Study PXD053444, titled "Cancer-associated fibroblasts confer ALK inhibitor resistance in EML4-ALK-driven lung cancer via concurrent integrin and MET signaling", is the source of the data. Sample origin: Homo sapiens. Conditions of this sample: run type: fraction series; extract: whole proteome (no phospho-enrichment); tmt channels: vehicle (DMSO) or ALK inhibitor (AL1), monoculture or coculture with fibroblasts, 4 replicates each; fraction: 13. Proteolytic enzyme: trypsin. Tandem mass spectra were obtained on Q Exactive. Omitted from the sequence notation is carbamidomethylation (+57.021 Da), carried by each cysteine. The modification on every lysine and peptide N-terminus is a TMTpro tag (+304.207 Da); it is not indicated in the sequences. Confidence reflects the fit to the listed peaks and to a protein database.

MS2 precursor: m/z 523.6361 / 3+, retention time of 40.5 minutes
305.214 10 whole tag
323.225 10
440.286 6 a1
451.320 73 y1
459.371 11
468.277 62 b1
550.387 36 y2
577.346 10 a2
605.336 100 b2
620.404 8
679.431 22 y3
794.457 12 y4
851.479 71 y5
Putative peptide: YHIGDEVK
Certainty: very strong, 99%
Calculated mass: 1567.8855 Da; Precursor error: +0.6 ppm; Share of listed intensity explained: 93%; Bonds covered: 7 of 7; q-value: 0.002; Order taken from the database: none